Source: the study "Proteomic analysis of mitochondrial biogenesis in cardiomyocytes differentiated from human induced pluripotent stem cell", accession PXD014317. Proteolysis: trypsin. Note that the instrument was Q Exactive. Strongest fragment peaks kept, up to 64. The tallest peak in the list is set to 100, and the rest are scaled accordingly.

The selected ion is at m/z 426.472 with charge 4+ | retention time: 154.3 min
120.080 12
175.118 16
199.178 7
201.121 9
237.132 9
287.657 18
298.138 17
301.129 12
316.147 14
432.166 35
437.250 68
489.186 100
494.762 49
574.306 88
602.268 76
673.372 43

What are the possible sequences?
- RC(+57.02)DGLIDSLVHYVR (prob. 99%)

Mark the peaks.
y1 +R at 175.118 | y3 +YV at 437.250 | y4 +H at 574.306 | y4 2+ at 287.657 | y5 +V at 673.372 | y8 2+ +DSL at 494.762 | b3 +RC(+57.02)D at 432.166 | b4 +G at 489.186 | b5 +L at 602.268 | internal SL at 201.121 | internal VH at 237.132 | internal IDS-H2O at 298.138 | internal HY at 301.129 | internal IDS at 316.147

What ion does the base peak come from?
mz=489.186; ion=b4; description=the first 4 residues (RCDG), charge 1+

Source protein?
Plakophilin-2 (PKP2, Q99959, Homo sapiens), residues 578 to 591 (shared; other genes: 1).

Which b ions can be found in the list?
b3, b4 and b5.

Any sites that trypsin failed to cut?
1 left uncut: after R1.